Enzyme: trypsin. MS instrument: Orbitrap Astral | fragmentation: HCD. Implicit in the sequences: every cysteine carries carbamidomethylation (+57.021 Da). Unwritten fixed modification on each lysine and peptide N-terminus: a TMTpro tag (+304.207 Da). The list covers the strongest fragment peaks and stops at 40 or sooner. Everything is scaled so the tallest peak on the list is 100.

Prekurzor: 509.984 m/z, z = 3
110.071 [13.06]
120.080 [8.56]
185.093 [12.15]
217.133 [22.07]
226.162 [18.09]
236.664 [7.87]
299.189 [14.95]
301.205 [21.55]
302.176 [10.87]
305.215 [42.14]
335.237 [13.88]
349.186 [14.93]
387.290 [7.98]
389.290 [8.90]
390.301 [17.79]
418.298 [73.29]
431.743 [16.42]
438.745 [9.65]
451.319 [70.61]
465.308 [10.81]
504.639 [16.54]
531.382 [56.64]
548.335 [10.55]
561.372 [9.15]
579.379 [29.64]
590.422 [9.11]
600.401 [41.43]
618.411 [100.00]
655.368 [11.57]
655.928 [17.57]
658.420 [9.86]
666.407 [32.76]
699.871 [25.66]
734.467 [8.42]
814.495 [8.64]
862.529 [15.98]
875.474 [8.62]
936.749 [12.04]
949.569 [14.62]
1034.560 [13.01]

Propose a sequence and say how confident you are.
ILSPFSQK (98%)

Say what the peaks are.
120.08 imm F, 185.09 internal SP, 226.16 y1 2+, 305.22 tag ion, 390.30 a1, 418.30 b1, 451.32 y1, 531.38 b2, 579.38 y2, 590.42 a3, 600.40 b3-H2O, 618.41 b3, 666.41 y3, 862.53 b5, 949.57 b6

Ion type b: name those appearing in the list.
b1, b2, b3, b5 and b6.